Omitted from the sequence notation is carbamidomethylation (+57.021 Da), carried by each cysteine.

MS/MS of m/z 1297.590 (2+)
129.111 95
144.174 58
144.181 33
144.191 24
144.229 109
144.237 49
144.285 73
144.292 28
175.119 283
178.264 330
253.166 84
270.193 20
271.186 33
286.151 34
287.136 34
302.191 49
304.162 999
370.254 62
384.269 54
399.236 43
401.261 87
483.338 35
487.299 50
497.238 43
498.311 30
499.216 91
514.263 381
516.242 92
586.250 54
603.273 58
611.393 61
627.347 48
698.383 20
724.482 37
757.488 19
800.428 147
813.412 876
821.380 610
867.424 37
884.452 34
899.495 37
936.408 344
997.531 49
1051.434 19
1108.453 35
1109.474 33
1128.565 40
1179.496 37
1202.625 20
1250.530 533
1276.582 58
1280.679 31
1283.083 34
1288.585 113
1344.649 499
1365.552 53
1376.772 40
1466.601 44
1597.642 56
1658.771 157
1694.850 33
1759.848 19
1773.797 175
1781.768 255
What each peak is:
175.119,y1
304.162,y2
516.242,y4
603.273,y5
821.380,y7
936.408,y8
1051.434,y9
1108.453,y10
1179.496,y11
1250.530,y12
1365.552,y13
1466.601,y14
1597.642,y15
1781.768,y17
270.193,b2
399.236,b3
514.263,b4
627.347,b5
698.383,b6
813.412,b7
884.452,b8
997.531,b9
1128.565,b10
1344.649,b12
1658.771,b16
1773.797,b17
286.151,y2-H2O
287.136,y2-NH3
499.216,y4-NH3
586.250,y5-NH3
253.166,b2-NH3
497.238,b4-NH3
867.424,b8-NH3
1288.585,precursor-H2O(2+)
Proposed sequence: LREDLADALMTDAAGDDAFSPDER (99%)
PTMs: none
Elemental formula: C107H168N30O43S
Bonds covered: 20 of 23
Source protein: Hemolysin protein (RHE_CH00373, Q2KD91)
Position in protein: 53-76
Protein's organism: Rhizobium etli
Measured neutral mass: 2593.165 Da
Stretches of unproven order: L1-R2, A18-F19, P21-D22

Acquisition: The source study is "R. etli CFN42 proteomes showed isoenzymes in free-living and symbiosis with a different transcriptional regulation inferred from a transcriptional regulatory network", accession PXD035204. Derived from Rhizobium etli CFN 42. Recorded for this sample: strain: CFN42; material: free-living cells; setting: free-living culture; time: 6 h growth; medium: minimal medium with ammonium chloride and succinate. The protease used was trypsin. Recorded with HCD fragmentation (instrument: LTQ).